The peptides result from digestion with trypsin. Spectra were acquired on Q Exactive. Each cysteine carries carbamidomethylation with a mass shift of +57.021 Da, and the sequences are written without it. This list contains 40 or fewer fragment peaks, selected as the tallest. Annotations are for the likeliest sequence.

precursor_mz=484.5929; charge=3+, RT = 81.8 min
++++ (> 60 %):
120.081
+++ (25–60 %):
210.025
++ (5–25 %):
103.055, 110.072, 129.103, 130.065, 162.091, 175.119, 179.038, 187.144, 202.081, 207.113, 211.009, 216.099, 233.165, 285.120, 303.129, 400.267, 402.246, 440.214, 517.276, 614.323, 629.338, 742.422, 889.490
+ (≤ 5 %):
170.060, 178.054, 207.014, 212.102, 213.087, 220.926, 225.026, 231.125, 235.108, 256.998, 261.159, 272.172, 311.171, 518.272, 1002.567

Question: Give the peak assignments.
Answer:
- F immonium, 120.081
- y1, 175.119
- SN internal, 202.081
- a2, 207.113
- DP internal, 213.087
- NT internal, 216.099
- IF-CO internal, 233.165
- b2, 235.108
- IF internal, 261.159
- SNT-H2O internal, 285.120
- SNT internal, 303.129
- y3, 400.267
- INDP internal, 440.214
- y5, 629.338
- y6, 742.422
- y7, 889.490
- y8, 1002.567

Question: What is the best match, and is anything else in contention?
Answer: {"FSNTIFINDPKR": 0.99}

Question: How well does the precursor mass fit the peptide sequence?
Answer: The calculated value is m/z 484.5929, and the resulting error is 0.0 ppm.

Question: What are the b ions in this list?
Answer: b2.

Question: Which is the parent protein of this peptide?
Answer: Enoyl-CoA hydratase/isomerase domain-containing protein (LtaPh_3633800, A0A640KUU3, Leishmania tarentolae), residues 249 to 260.

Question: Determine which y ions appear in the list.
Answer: y1, y3, y5, y6, y7 and y8.